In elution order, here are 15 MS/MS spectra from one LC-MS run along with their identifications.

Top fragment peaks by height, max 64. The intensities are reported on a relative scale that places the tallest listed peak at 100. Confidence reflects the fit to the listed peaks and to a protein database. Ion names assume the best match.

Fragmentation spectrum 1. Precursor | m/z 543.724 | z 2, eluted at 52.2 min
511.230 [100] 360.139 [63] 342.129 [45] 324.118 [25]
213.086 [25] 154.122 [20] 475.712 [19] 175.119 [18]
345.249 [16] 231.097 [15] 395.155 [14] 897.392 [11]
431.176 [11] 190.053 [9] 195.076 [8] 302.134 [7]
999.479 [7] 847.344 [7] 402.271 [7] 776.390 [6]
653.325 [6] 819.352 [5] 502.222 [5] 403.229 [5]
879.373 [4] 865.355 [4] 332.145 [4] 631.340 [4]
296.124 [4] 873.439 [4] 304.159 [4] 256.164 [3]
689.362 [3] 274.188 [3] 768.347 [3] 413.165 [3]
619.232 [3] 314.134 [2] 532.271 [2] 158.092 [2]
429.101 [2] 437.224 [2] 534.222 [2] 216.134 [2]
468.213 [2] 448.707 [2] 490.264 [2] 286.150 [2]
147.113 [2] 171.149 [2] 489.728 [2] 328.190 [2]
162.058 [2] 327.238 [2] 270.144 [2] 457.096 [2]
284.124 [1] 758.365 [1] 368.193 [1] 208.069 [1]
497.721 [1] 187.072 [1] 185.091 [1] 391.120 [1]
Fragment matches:
* 175.119 = y1
* 897.392 = y7
* 190.053 = b1
* 653.325 = y5
* 403.229 = y3
* 879.373 = y7-H2O
* 274.188 = y2
* 768.347 = y6
* 158.092 = y1-NH3
* 490.264 = y4
* 162.058 = a1
Top hit: [+42.0106]-M[+15.9949]EDYSEVR
Confidence: 90%

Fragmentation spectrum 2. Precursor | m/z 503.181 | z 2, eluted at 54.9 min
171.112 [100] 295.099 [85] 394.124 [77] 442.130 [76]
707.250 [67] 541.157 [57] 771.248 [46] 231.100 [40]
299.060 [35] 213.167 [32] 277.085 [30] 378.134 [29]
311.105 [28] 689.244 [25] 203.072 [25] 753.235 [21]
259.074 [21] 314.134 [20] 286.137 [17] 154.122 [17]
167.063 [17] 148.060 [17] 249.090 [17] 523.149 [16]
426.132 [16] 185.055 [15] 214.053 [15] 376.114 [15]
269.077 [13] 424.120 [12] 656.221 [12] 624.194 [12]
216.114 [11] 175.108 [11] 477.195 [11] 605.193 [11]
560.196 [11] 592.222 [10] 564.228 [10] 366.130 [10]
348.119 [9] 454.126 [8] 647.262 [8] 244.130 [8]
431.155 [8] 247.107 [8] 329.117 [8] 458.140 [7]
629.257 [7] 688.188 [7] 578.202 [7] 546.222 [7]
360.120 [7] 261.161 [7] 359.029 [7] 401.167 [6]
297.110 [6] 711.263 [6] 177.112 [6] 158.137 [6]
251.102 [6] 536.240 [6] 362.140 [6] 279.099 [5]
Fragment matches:
* 171.112 = b2
* 394.124 = internal DDY
* 442.130 = y3
* 541.157 = internal DDYM[+15.9949]
* 771.248 = y6-CH4SO
* 277.085 = y2-H2O
* 378.134 = y3-CH4SO
* 286.137 = b3
* 148.060 = y1
* 426.132 = internal DYM[+15.9949]
* 424.120 = y3-H2O
* 656.221 = y5-CH4SO
* 605.193 = y4
* 564.228 = b5
* 647.262 = b6-CH4SO
* 458.140 = internal YM[+15.9949]M[+15.9949]
* 546.222 = b5-H2O
* 401.167 = b4
* 711.263 = b6
Top hit: GLDDYM[+15.9949]M[+15.9949]E
Confidence: 99%

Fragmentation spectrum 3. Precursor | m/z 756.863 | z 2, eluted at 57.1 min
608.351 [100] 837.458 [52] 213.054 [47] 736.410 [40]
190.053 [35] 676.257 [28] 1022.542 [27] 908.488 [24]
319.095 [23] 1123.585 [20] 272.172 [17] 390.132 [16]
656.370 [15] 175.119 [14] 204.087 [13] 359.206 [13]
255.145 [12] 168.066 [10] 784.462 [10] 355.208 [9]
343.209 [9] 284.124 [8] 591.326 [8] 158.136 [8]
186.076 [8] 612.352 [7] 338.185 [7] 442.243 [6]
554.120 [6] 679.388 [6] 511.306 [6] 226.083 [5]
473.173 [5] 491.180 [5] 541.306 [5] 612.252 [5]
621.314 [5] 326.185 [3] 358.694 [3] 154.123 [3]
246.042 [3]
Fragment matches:
* 608.351 = y6
* 837.458 = y9
* 736.410 = y8
* 190.053 = b1
* 676.257 = b6
* 1022.542 = y11
* 908.488 = y10
* 319.095 = b2
* 1123.585 = y12
* 272.172 = y2
* 390.132 = b3
* 175.119 = y1
* 255.145 = y2-NH3
* 343.209 = y3
* 591.326 = y6-NH3
* 679.388 = y7
* 473.173 = b4-H2O
* 491.180 = b4
* 326.185 = y3-NH3
Top hit: [+42.0106]-M[+15.9949]EATNATGAPPAAPR
Confidence: 99%

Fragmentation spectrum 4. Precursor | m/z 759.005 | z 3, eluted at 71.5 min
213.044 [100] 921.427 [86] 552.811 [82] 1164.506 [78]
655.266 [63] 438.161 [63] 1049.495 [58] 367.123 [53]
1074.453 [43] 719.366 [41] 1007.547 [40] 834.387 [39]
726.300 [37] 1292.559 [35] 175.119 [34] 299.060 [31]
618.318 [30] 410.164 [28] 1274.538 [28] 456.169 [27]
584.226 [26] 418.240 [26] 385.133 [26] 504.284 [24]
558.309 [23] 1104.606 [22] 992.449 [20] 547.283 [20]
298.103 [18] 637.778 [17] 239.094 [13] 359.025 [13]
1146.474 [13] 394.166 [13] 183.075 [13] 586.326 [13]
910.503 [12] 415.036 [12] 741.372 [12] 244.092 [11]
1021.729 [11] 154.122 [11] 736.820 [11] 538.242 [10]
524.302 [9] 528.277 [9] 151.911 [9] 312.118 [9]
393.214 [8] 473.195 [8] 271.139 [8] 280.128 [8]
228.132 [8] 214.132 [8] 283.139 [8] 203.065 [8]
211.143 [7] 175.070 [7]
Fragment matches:
* 921.427 = y9
* 1164.506 = y12
* 655.266 = b7
* 438.161 = b5-H2O
* 1049.495 = y11
* 367.123 = b4-H2O
* 719.366 = y7
* 834.387 = y8
* 726.300 = b8
* 1292.559 = y13
* 175.119 = y1
* 618.318 = y6
* 1274.538 = y13-H2O
* 456.169 = b5
* 584.226 = b6
* 418.240 = y4
* 385.133 = b4
* 992.449 = y10
* 547.283 = y5
* 298.103 = b3
* 637.778 = y13-H2O(2+)
* 183.075 = b2
* 244.092 = internal QD
* 271.139 = internal AQA
* 228.132 = internal VQ
* 203.065 = internal DS
* 175.070 = internal DS-CO
Top hit: [-17.0265]-QADSAQAAGTVQDGASDTAESGVR
Confidence: 99%

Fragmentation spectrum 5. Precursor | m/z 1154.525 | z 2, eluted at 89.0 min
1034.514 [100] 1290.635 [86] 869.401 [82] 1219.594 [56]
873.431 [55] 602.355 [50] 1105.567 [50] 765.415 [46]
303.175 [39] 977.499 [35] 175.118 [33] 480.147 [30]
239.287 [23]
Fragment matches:
* 1034.514 = y9
* 1290.635 = y12
* 1219.594 = y11
* 602.355 = y5
* 1105.567 = y10
* 765.415 = y6
* 303.175 = y2
* 977.499 = y8
* 175.118 = y1
Top hit: AAAEVM[+15.9949]DGEGAANAGPDYSIVQR
Confidence: 90%

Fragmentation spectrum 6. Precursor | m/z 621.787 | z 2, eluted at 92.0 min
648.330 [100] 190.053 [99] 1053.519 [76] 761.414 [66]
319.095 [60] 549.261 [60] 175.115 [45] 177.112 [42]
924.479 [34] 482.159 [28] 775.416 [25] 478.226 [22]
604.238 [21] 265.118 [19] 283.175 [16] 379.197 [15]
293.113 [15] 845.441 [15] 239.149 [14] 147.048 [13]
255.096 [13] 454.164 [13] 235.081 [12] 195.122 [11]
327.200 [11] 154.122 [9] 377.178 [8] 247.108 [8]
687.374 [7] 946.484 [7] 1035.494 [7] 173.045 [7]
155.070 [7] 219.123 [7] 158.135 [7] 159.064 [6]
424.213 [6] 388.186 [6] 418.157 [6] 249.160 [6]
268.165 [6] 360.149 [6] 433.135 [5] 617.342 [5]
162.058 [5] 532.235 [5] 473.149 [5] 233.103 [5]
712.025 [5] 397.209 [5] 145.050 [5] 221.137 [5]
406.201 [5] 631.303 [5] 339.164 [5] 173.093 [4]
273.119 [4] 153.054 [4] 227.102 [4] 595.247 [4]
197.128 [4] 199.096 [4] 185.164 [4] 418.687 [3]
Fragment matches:
* 648.330 = y6
* 190.053 = b1
* 1053.519 = y9
* 761.414 = y7
* 319.095 = b2
* 549.261 = y5
* 924.479 = y8
* 482.159 = b3
* 478.226 = y4
* 265.118 = internal EY-CO
* 293.113 = internal EY
* 255.096 = b2-CH4SO
* 454.164 = a3
* 377.178 = y3
* 418.157 = b3-CH4SO
* 360.149 = y3-NH3
* 162.058 = a1
* 532.235 = y5-NH3
* 631.303 = y6-NH3
* 173.093 = internal AT
* 273.119 = y2-NH3
* 595.247 = b4
Top hit: [+42.0106]-M[+15.9949]EYIVATSDR
Confidence: 99%

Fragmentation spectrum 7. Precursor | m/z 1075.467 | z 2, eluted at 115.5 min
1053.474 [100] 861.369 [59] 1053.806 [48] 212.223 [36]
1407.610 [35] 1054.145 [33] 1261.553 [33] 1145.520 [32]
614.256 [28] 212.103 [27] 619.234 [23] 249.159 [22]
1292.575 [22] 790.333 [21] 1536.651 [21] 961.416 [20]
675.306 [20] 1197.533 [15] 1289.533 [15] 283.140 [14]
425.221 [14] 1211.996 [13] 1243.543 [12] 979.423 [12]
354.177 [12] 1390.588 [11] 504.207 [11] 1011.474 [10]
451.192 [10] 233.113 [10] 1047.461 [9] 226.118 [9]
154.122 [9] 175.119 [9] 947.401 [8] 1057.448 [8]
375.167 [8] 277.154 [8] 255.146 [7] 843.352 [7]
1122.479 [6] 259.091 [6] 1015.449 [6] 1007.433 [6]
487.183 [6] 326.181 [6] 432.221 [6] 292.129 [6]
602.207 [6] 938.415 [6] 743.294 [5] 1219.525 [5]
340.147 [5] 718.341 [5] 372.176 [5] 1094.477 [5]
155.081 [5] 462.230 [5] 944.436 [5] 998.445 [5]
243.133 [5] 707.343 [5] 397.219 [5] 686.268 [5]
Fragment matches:
* 861.369 = y7
* 1407.610 = y12
* 1261.553 = a11
* 1145.520 = y10
* 614.256 = b5
* 212.103 = a2
* 619.234 = internal PNYED
* 1292.575 = y11
* 790.333 = y6
* 1536.651 = y13
* 675.306 = y5
* 1289.533 = b11
* 1390.588 = y12-NH3
* 504.207 = internal PNYE
* 451.192 = b4
* 175.119 = y1
* 947.401 = y16-NH3(2+)
* 1057.448 = y9-NH3
* 375.167 = internal PNY
* 843.352 = y7-H2O
* 432.221 = y3
* 743.294 = b6
Top hit: [-17.0265]-QQPNYEDFANVADNEQER
Confidence: 90%

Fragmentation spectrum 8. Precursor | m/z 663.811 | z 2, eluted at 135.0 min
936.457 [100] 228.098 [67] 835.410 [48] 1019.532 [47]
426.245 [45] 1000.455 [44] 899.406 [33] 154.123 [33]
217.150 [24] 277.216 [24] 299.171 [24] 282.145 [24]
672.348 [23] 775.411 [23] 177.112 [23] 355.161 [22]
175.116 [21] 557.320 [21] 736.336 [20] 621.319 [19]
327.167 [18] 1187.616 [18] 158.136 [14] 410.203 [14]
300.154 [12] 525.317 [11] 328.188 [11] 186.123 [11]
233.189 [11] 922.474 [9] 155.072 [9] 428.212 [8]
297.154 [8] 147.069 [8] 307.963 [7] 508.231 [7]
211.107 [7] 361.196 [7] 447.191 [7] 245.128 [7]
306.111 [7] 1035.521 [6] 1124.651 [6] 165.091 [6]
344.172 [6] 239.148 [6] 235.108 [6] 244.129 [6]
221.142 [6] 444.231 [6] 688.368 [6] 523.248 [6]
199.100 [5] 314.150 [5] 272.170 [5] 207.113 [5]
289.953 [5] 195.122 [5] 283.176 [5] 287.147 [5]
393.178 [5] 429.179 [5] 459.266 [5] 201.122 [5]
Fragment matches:
* 936.457 = y7-CH4SO
* 228.098 = b2
* 835.410 = y6-CH4SO
* 1000.455 = y7
* 899.406 = y6
* 299.171 = a3
* 672.348 = y5-CH4SO
* 175.116 = y1
* 557.320 = y4-CH4SO
* 736.336 = y5
* 621.319 = y4
* 327.167 = b3
* 410.203 = b4-H2O
* 428.212 = b4
* 508.231 = y3
* 361.196 = y2
* 1035.521 = y8-CH4SO
* 344.172 = y2-NH3
* 444.231 = y3-CH4SO
Top hit: [+42.0106]-ANVTYDIM[+15.9949]WR
Confidence: 99%

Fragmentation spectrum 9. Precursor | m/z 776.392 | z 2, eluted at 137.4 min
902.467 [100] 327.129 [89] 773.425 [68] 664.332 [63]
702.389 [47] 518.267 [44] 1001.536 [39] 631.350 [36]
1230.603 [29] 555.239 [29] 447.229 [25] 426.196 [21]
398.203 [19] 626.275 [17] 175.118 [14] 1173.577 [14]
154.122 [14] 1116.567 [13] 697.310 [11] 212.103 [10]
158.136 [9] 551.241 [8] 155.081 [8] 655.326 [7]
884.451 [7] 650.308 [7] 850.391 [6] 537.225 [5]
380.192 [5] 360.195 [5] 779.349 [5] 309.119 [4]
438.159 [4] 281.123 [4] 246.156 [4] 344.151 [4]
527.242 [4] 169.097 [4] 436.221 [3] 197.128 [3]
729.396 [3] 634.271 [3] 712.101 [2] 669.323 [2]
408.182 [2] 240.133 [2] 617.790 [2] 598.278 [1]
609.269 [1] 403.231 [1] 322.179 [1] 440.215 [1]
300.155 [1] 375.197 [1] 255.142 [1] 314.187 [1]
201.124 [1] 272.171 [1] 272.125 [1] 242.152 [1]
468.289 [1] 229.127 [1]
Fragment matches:
* 902.467 = y9
* 327.129 = internal PGGD
* 773.425 = y8
* 664.332 = y14(2+)
* 702.389 = y7
* 518.267 = y5
* 1001.536 = y10
* 631.350 = y6
* 1230.603 = y13
* 555.239 = internal PGGDVE
* 447.229 = y4
* 426.196 = internal PGGDV
* 175.118 = y1
* 1173.577 = y12
* 1116.567 = y11
* 212.103 = internal PGG
* 551.241 = b6
* 155.081 = internal PG
* 655.326 = y14-H2O(2+)
* 884.451 = y9-H2O
* 650.308 = b7
* 850.391 = b9
* 360.195 = y3
* 779.349 = b8
* 246.156 = y2
* 436.221 = b5
* 197.128 = a2
* 322.179 = b3
* 300.155 = internal VEA
* 272.125 = internal GDV
* 229.127 = y2-NH3
Top hit: [-17.0265]-QLPGGDVEAALASNAR
Confidence: 99%

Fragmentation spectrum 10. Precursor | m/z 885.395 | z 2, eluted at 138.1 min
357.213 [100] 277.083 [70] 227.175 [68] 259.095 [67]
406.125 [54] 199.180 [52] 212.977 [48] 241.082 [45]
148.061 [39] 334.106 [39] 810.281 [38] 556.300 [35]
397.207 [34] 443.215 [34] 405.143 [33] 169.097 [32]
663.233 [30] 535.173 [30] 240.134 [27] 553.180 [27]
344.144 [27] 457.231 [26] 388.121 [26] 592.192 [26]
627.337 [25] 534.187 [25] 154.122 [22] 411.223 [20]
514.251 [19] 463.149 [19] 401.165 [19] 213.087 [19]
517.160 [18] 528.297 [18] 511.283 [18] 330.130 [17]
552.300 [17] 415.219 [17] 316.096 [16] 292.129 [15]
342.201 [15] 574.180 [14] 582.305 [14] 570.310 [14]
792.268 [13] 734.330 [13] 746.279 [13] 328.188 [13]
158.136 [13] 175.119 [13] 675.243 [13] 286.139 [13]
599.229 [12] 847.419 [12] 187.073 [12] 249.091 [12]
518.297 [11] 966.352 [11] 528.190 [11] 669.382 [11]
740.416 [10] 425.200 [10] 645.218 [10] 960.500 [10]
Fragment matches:
* 227.175 = b2
* 259.095 = y2-H2O
* 406.125 = internal EM[+15.9949]E
* 199.180 = a2
* 148.061 = y1
* 334.106 = internal GEM[+15.9949]
* 810.281 = y7
* 443.215 = internal LDDV
* 405.143 = internal AGEM[+15.9949]
* 535.173 = y4-H2O
* 553.180 = y4
* 344.144 = internal LDD
* 457.231 = internal LLDD
* 463.149 = internal GEM[+15.9949]E
* 401.165 = internal DDVA
* 330.130 = internal DDV
* 552.300 = b5-H2O
* 316.096 = internal GEM[+15.9949]-H2O
* 292.129 = internal AGY
* 342.201 = internal LLD
* 570.310 = b5
* 792.268 = y7-H2O
* 746.279 = y7-CH4SO
* 675.243 = y6-CH4SO
* 286.139 = internal DVA
* 669.382 = b6
* 740.416 = b7
* 960.500 = b9
Top hit: LLLDDVAGYAGEM[+15.9949]EEE
Confidence: 90%

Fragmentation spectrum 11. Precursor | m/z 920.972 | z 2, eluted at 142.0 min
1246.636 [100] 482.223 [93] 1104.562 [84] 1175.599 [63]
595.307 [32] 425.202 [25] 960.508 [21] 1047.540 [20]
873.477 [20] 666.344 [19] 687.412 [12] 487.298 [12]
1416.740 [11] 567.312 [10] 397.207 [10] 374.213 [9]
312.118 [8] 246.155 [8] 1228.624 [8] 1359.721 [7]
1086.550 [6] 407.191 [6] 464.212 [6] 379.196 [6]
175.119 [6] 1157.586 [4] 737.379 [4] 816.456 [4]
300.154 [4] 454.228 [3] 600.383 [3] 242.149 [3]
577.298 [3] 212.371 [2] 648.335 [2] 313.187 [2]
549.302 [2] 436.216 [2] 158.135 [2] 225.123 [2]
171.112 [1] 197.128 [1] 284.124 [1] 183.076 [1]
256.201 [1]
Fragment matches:
* 1246.636 = y13
* 482.223 = b5
* 1104.562 = y11
* 1175.599 = y12
* 595.307 = b6
* 425.202 = b4
* 960.508 = y9
* 1047.540 = y10
* 873.477 = y8
* 666.344 = b7
* 687.412 = y6
* 487.298 = y4
* 1416.740 = y15
* 567.312 = a6
* 397.207 = a4
* 374.213 = y3
* 312.118 = b3
* 246.155 = y2
* 1228.624 = y13-H2O
* 1359.721 = y14
* 1086.550 = y11-H2O
* 407.191 = b4-H2O
* 464.212 = b5-H2O
* 175.119 = y1
* 1157.586 = y12-H2O
* 737.379 = b8
* 816.456 = y7
* 300.154 = internal ELG
* 454.228 = a5
* 600.383 = y5
* 242.149 = internal LQ
* 577.298 = b6-H2O
* 648.335 = b7-H2O
* 313.187 = internal LQA
* 171.112 = internal LG
* 284.124 = a3
* 183.076 = b2
Top hit: [-17.0265]-QAELGIAAGSSGESILQAR
Confidence: 99%

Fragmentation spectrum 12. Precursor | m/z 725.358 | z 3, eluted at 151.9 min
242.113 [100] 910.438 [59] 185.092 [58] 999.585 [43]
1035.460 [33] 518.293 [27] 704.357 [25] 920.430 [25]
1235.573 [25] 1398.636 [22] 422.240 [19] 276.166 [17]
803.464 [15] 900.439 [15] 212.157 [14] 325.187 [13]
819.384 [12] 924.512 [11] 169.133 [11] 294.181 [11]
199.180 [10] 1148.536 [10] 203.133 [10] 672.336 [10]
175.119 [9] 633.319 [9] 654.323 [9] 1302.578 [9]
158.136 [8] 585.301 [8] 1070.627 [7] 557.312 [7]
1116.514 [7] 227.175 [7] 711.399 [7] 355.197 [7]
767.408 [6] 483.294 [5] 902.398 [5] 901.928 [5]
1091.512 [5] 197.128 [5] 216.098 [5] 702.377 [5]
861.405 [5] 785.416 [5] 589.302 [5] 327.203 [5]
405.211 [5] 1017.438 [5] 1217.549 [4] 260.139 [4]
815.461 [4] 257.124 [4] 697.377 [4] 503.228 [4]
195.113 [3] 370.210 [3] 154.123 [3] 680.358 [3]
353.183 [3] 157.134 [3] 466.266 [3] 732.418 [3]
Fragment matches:
* 242.113 = b3
* 910.438 = y16(2+)
* 185.092 = b2
* 1035.460 = y9
* 518.293 = y4
* 704.357 = y6
* 920.430 = y8
* 1235.573 = y11
* 1398.636 = y12
* 422.240 = internal PPVQ
* 276.166 = y2
* 325.187 = internal PVQ
* 819.384 = y7
* 169.133 = internal PV-CO
* 294.181 = internal PPV
* 1148.536 = y10
* 672.336 = internal PPVQYS
* 175.119 = y1
* 633.319 = y5
* 585.301 = internal PPVQY
* 355.197 = b4
* 901.928 = y16-NH3(2+)
* 197.128 = internal PV
* 327.203 = a4
* 405.211 = y3
* 1017.438 = y9-H2O
* 195.113 = internal PP
Top hit: [+42.0106]-AAGLPPVQYSIDTDADLETR
Confidence: 99%

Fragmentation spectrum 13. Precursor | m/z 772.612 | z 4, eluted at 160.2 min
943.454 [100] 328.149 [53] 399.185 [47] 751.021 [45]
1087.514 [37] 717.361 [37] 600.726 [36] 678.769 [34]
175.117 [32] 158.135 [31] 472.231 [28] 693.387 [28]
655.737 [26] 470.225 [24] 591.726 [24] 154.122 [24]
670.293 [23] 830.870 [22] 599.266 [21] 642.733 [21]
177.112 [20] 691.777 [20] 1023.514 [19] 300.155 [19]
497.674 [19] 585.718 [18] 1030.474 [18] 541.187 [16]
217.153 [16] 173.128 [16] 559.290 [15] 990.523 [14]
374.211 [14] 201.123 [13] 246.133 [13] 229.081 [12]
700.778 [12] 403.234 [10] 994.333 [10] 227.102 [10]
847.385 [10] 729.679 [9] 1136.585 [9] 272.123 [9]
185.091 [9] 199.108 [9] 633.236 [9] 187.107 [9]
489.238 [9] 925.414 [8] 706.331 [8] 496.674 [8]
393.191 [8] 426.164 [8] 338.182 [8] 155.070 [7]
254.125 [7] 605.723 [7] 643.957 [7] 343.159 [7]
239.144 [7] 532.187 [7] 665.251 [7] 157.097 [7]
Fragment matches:
* 943.454 = y10
* 328.149 = b3
* 399.185 = b4
* 1087.514 = y12
* 717.361 = y8
* 175.117 = y1
* 472.231 = y10(2+)
* 470.225 = b5
* 670.293 = b7
* 830.870 = y18(2+)
* 599.266 = b6
* 300.155 = a3
* 1030.474 = y11
* 173.128 = internal SL-CO
* 559.290 = y6
* 374.211 = y4
* 201.123 = internal SL
* 229.081 = b2
* 227.102 = internal PE
* 272.123 = internal AAE
* 185.091 = internal SP
* 199.108 = internal PE-CO
* 187.107 = internal VS
* 343.159 = internal AAEA
* 157.097 = internal SP-CO
Top hit: [+42.0106]-ADVAAEAVSLELESPSSSSQGSPESAANGAAR
Confidence: 90%

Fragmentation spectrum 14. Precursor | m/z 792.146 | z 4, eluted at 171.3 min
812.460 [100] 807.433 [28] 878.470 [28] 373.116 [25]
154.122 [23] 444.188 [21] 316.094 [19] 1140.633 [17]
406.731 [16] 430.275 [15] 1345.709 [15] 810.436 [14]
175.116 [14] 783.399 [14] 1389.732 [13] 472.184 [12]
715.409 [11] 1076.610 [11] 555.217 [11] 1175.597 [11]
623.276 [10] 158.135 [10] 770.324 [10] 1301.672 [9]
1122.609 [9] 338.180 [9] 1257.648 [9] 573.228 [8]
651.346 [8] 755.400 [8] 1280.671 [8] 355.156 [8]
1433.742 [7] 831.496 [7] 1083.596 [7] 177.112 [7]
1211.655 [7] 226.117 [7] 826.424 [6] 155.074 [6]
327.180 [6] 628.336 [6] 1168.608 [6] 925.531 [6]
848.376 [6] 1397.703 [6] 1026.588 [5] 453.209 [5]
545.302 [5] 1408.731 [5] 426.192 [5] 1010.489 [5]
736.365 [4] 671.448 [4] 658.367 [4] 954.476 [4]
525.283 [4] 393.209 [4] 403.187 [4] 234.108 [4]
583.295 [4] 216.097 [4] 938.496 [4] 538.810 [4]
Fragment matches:
* 812.460 = y8
* 373.116 = b4
* 444.188 = a5
* 316.094 = b3
* 1140.633 = y12
* 406.731 = y8(2+)
* 430.275 = y4
* 175.116 = y1
* 472.184 = b5
* 715.409 = y7
* 555.217 = b6-H2O
* 623.276 = b8-CH4SO
* 1122.609 = y12-H2O
* 573.228 = b6
* 355.156 = internal PAGE
* 1083.596 = y11
* 1211.655 = y13
* 226.117 = internal QP
* 925.531 = y9
* 1026.588 = y10
* 545.302 = y5
* 216.097 = internal TGG
Top hit: [-17.0265]-QGM[+15.9949]GVTGGTPLGFNVGQPAGEAGGTLPGLDVGVR
Confidence: 90%

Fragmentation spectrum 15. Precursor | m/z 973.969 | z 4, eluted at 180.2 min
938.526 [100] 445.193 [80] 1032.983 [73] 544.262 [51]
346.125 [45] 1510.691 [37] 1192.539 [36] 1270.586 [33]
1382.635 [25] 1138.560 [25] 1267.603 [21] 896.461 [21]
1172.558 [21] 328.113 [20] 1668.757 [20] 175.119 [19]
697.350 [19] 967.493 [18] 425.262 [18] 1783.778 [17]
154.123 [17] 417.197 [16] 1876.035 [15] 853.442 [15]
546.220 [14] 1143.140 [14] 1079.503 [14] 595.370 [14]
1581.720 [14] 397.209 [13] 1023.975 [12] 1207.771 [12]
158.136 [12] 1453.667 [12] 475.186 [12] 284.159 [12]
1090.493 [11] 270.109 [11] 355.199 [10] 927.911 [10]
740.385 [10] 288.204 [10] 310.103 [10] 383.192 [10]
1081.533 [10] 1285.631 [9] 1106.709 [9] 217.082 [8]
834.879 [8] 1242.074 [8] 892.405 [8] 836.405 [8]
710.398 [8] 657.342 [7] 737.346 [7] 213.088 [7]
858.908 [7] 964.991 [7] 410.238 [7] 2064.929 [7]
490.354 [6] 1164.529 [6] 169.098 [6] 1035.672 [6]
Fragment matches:
* 445.193 = b4
* 1032.983 = y21(2+)
* 544.262 = b5
* 346.125 = b3
* 1510.691 = y15
* 1192.539 = y24(2+)
* 1270.586 = y26(2+)
* 1382.635 = y13
* 1138.560 = y11
* 1267.603 = y12
* 896.461 = y8
* 328.113 = b3-H2O
* 1668.757 = y17
* 175.119 = y1
* 967.493 = y9
* 425.262 = y3
* 1783.778 = y18
* 417.197 = a4
* 1079.503 = y33(3+)
* 595.370 = y5
* 1581.720 = y16
* 397.209 = internal DPLA
* 1023.975 = y21-H2O(2+)
* 1453.667 = y14
* 1090.493 = y22(2+)
* 270.109 = internal PGD
* 927.911 = y19(2+)
* 288.204 = y2
* 383.192 = internal LPGD
* 1081.533 = y10
* 217.082 = internal TD
* 834.879 = y17(2+)
* 1242.074 = y25(2+)
* 892.405 = y18(2+)
* 710.398 = y6
* 657.342 = b6
* 213.088 = b2-H2O
* 2064.929 = y21
Top hit: [+42.0106]-STDVVLPGDISNLGVGFDPLADSAGADEGNAGEDAVHIR
Confidence: 99%

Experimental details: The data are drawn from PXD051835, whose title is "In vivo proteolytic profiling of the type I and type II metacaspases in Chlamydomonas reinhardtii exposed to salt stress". Material from Chlamydomonas reinhardtii was analysed. The study maps in vivo protease substrates of the two metacaspases (type I and type II) of the green alga Chlamydomonas reinhardtii under standard conditions and salt stress. Wild type and each metacaspase mutant were differentially labelled at protein N-termini, mixed 1:1, and N-terminal peptides enriched, giving four mixed samples (two mutants by two conditions). The digestion used trypsin. These spectra were measured on Q Exactive HF.